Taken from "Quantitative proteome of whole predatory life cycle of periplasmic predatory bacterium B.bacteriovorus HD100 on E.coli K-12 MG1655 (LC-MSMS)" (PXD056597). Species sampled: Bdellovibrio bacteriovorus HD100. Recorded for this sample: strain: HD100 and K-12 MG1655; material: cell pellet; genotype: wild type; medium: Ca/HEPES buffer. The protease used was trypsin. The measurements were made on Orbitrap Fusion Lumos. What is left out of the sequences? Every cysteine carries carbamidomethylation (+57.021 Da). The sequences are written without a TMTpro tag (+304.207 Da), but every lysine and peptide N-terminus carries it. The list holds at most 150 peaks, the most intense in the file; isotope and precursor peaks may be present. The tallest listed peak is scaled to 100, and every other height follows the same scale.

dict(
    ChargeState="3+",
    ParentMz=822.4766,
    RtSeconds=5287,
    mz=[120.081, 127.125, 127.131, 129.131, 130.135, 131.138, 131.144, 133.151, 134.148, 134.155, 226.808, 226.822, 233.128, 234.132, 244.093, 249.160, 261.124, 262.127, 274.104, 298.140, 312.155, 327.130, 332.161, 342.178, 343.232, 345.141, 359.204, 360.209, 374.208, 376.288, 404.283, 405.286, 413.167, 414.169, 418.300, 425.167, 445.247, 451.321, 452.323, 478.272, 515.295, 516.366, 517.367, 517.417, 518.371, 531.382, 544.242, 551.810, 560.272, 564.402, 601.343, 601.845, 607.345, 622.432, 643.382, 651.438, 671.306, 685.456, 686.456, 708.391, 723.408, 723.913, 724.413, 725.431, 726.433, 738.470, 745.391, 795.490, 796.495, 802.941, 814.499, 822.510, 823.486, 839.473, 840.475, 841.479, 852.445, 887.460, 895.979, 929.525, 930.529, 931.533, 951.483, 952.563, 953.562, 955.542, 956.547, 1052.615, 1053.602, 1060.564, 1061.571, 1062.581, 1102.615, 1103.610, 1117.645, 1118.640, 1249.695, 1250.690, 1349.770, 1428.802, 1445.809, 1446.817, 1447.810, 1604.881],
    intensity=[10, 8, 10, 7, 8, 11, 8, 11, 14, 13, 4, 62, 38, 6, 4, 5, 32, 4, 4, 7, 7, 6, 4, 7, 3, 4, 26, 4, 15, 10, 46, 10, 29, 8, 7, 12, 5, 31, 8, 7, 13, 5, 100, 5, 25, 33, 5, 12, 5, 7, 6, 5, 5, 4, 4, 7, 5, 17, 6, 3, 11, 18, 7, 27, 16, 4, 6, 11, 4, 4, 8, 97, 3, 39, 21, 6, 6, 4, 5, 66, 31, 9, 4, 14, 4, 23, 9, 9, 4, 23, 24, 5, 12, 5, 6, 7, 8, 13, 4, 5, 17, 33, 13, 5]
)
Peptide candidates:
1. IIPPDDFVVLEQGSSLK, 90%
Precursor mass error: +0.2 ppm; Explained intensity: 18%; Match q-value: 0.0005; From protein: Putative pirin-related protein (Bd1232, Q6MNL6); Position in protein: 215-231; Taxon: Bdellovibrio bacteriovorus; Observed mass: 2464.408 Da; Residues whose order the peaks leave open: P3-D6, V8-Q12
Peak annotations: 451.32 y1, 564.40 y2, 651.44 y3, 738.47 y4, 795.49 y5, 418.30 b1, 531.38 b2, 955.54 b6, 1102.62 b7, 120.08 immonium F, 127.13 tag reporter, 127.13 tag reporter, 129.13 tag reporter, 130.14 tag reporter, 131.14 tag reporter, 131.14 tag reporter, 133.15 tag reporter, 134.15 tag reporter, 134.16 tag reporter, 452.32 y1 isotope, 796.50 y5 isotope, 956.55 b6 isotope, 1103.61 b7 isotope